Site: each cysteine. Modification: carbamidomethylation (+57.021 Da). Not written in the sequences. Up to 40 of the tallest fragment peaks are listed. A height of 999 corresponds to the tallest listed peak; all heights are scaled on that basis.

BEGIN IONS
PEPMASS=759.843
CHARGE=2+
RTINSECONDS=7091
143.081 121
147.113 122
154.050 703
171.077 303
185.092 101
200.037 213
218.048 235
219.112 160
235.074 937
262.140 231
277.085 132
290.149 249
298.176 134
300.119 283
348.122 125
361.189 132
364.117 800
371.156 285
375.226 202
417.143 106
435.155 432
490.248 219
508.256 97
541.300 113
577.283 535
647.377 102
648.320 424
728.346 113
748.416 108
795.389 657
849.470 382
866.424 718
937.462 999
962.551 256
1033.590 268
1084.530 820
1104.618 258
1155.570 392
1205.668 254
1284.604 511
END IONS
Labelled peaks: 143.08 -> internal-AA | 147.11 -> y1 | 171.08 -> b2-CH4SO | 219.11 -> internal-AF | 235.07 -> b2 | 262.14 -> y2 | 277.09 -> internal-M(+15.99)E | 290.15 -> internal-AFA | 300.12 -> b3-CH4SO | 348.12 -> internal-M(+15.99)EA | 361.19 -> internal-AFAA | 364.12 -> b3 | 371.16 -> b4-CH4SO | 375.23 -> y3 | 417.14 -> b4-H2O | 435.16 -> b4 | 490.25 -> y4 | 577.28 -> y5 | 648.32 -> y6 | 795.39 -> y7 | 866.42 -> y8 | 937.46 -> y9 | 1084.53 -> y10 | 1155.57 -> y11 | 1284.60 -> y12
Interpretation: SM(+15.99)EAFAAFASDLDK (prob. 0.99)
Modifications: oxidation on M2
Molecular formula: C66H99N15O24S
Calculated monoisotopic mass: 1517.6708 Da
Cleavages seen: 12 of 13
Protein match: ATP synthase subunit alpha (atpA, Q6MGM5)
Precursor neutral mass: 1517.671 Da

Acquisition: Cleaved with trypsin. Peptides were fragmented with HCD.